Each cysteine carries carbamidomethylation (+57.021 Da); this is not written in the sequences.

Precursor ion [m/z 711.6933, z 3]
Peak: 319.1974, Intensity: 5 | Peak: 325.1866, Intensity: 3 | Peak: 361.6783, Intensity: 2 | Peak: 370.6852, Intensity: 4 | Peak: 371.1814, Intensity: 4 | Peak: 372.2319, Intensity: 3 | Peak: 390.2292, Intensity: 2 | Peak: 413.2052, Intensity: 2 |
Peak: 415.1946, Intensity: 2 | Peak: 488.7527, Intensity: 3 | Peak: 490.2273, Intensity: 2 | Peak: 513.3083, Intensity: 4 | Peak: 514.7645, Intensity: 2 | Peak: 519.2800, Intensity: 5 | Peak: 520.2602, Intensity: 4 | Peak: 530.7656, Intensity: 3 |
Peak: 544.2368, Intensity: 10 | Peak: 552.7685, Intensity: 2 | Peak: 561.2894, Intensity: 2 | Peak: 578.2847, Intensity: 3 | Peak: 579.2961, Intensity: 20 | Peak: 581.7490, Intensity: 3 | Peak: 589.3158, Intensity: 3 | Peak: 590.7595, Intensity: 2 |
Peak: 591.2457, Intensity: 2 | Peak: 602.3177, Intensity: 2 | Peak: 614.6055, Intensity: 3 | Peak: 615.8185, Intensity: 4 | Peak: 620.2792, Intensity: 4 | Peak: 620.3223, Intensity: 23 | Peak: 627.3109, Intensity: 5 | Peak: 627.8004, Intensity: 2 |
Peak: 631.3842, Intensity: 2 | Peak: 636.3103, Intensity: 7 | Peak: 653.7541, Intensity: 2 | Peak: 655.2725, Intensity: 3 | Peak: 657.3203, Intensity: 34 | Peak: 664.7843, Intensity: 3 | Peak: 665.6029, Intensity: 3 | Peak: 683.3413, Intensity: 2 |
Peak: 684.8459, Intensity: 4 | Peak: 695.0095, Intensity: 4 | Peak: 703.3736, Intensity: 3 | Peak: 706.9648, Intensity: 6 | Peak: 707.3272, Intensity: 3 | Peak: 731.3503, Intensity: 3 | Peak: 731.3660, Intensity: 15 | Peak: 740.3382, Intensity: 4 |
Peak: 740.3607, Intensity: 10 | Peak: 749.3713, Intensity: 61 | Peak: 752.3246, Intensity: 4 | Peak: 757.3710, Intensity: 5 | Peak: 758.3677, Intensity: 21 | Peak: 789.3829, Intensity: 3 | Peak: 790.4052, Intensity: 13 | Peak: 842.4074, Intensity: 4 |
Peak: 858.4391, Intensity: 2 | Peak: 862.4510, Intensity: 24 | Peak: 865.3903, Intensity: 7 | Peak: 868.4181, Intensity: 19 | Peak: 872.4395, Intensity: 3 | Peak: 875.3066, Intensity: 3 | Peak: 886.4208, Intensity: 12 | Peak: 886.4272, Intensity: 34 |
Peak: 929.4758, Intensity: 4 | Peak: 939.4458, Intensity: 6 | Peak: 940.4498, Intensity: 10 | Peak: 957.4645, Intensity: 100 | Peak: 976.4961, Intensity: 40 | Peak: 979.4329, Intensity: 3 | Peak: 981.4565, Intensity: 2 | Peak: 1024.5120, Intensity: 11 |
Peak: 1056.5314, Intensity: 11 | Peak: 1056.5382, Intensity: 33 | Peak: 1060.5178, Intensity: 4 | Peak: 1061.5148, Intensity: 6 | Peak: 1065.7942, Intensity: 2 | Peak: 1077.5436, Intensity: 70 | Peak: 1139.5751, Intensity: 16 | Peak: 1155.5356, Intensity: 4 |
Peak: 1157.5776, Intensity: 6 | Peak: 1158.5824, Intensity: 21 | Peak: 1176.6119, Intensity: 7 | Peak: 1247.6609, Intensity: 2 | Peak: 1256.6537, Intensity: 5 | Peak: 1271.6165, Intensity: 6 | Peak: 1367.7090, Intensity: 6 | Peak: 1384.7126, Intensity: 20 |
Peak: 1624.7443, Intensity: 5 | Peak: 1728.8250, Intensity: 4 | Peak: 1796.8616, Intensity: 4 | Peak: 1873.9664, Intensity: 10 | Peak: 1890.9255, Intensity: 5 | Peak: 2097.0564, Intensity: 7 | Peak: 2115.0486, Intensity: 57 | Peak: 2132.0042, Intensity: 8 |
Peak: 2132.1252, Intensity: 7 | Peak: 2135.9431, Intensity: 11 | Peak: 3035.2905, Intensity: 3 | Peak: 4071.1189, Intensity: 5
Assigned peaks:
* 319.1974 = y_3
* 370.6852 = b_6-H2O++
* 371.1814 = b_6-NH3++
* 390.2292 = y_4
* 415.1946 = b_3
* 488.7527 = y_9++
* 519.2800 = y_5
* 520.2602 = b_9-NH3++
* 530.7656 = y_10-NH3++
* 544.2368 = b_4
* 579.2961 = b_10++
* 602.3177 = y_6-H2O
* 615.8185 = y_12-NH3++
* 620.3223 = y_6
* 627.3109 = b_11-H2O++
* 627.8004 = b_11-NH3++
* 636.3103 = b_11++
* 657.3203 = b_5
* 731.3503 = y_7-H2O
* 740.3607 = b_6-H2O
* 749.3713 = y_7
* 757.3710 = b_13++
* 758.3677 = b_6
* 862.4510 = y_8
* 868.4181 = b_7-H2O
* 886.4272 = b_7
* 929.4758 = a_8
* 939.4458 = b_8-H2O
* 940.4498 = b_8-NH3
* 957.4645 = b_8
* 976.4961 = y_9
* 1056.5314 = b_9
* 1060.5178 = y_10-NH3
* 1077.5436 = y_10
* 1139.5751 = b_10-H2O
* 1157.5776 = b_10
* 1158.5824 = y_11-H2O
* 1176.6119 = y_11
* 1247.6609 = y_12
* 1271.6165 = b_11
* 1384.7126 = b_12
* 1796.8616 = b_16-H2O
Best match: REEELTQAVTNIETEAATK [secure]
Cleavages seen: 14 of 18 | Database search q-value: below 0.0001

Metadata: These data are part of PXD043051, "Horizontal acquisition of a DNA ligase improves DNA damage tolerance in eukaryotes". Organism(s): Adineta vaga. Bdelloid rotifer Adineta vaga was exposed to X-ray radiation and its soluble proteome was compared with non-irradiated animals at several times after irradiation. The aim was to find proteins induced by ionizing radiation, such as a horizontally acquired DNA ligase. Recorded for this sample: material: whole animal soluble protein extract. Enzyme used for proteolysis: trypsin. Instrument used: timsTOF Pro.